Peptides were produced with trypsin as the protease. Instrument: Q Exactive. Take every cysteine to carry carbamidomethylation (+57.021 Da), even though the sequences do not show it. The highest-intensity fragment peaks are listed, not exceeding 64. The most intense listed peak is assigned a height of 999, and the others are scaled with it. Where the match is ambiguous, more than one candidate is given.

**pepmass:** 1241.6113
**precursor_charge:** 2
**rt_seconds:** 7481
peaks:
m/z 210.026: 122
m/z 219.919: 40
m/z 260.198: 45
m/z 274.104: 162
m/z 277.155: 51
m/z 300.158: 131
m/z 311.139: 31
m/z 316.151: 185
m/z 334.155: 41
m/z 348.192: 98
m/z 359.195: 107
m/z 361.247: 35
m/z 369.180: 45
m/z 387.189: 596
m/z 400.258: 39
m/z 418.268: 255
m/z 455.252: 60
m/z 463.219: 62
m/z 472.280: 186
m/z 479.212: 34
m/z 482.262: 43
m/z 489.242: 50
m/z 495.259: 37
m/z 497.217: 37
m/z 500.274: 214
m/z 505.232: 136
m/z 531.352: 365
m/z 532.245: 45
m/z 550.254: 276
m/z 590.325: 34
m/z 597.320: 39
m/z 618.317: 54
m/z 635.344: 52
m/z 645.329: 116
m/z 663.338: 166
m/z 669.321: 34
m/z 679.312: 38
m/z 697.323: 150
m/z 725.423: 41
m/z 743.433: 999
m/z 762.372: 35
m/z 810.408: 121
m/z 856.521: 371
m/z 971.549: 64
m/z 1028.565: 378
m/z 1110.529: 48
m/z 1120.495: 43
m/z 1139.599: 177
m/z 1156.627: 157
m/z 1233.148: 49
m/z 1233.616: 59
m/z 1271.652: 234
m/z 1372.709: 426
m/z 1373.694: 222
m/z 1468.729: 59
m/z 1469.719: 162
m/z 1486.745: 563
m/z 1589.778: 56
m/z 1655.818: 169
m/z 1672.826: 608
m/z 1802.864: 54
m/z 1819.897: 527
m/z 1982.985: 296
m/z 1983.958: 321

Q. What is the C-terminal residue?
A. Lysine, written K.

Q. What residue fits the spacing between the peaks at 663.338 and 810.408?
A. A difference of 147.070 is observed; it matches phenylalanine (F), residue mass 147.068.

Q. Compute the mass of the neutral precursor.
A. 2481.208 Da, calculated as (m/z − 1.00728) × 2.

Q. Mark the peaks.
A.
ion	m/z
y2	260.198
int. SDA	274.104
int. LY	277.155
int. DAL	300.158
int. YF	311.139
b3	316.151
int. FW	334.155
int. ALY	348.192
a4	359.195
y3	361.247
b4-H2O	369.180
b4	387.189
y4-H2O	400.258
y4	418.268
int. DALY	463.219
a5	472.280
b5-H2O	482.262
int. ALYF	495.259
int. YFW	497.217
b5	500.274
y5	531.352
a6	635.344
b6-H2O	645.329
b6	663.338
y7-H2O	725.423
y7	743.433
b7	810.408
y8	856.521
y9	971.549
y10	1028.565
b9	1110.529
y11-NH3	1139.599
y11	1156.627
y12	1271.652
y13	1372.709
y14-H2O	1468.729
y14-NH3	1469.719
y14	1486.745
y15	1672.826
y16-NH3	1802.864
y16	1819.897

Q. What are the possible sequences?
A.
- LSDALYFWNTDQGDLPDLGTLK [99%]

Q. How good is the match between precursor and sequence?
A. The mass error is +0.7 ppm, as the calculated m/z is 1241.6105.